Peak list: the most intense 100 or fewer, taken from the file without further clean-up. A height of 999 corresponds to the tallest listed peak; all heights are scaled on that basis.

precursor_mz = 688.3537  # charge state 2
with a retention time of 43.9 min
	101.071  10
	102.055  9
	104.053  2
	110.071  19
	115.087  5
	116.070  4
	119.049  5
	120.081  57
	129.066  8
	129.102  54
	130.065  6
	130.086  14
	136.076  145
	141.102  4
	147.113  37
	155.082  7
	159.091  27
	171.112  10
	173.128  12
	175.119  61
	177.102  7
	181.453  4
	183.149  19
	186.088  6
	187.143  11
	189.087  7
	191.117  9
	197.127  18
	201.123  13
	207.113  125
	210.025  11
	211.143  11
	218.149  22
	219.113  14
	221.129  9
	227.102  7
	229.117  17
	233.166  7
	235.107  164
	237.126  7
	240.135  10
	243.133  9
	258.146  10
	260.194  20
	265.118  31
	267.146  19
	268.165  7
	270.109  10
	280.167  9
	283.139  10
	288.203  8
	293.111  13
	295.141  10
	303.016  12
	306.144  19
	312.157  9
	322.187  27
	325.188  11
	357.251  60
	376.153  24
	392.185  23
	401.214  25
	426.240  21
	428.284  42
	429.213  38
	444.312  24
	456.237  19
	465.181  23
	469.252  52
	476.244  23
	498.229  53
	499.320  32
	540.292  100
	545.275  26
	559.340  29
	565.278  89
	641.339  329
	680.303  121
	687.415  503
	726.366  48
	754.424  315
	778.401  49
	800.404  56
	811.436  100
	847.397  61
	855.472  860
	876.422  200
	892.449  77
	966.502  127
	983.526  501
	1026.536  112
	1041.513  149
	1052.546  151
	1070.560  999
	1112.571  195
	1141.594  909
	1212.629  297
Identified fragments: 175.119 y1 +R | 322.187 y2 +F | 469.252 y3 +F | 540.292 y4 +A | 641.339 y5 +T | 754.424 y6 +L | 855.472 y7 +T | 983.526 y8 +Q | 1070.560 y9 +S | 1141.594 y10 +A | 1212.629 y11 +A | 235.107 b2 +YA | 306.144 b3 +A | 966.502 y8-NH3 | 1052.546 y9-H2O | 207.113 a2 | 191.117 int(AF-CO) | 219.113 int(AF) | 267.146 int(FF-CO) | 295.141 int(FF) | 101.071 Q immonium | 120.081 F immonium | 136.076 Y immonium
Peptide: YAASQTLTAFFR
How sure: near certain
Mods: none | Formula: C64H94N16O18 | Share of listed intensity explained: 66% | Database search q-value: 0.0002 | Source protein: Ribosomal RNA-processing protein 12-like conserved domain-containing protein (PPAR00522_LOCUS19090, A0A7S0VI80) | Observed mass: 1374.693 Da | Order taken from the database: none
Another precursor seems to contribute: SKYWDPVYEDAM[+15.9949]DLIAK [z=3] - 147.113 y1 | 218.149 y2 | 559.340 y5 | 565.278 b4 | 680.303 b5 | 876.422 b7

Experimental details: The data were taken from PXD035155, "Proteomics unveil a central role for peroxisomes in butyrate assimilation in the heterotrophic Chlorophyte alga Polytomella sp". organism=Polytomella sp. SAG 198.80. Sample conditions: strain: SAG 198.80; material: cells; medium: HBP medium with butyrate (1 gC/L); time: exponential growth phase. The proteins were cleaved with trypsin. Which instrument? Q Exactive HF.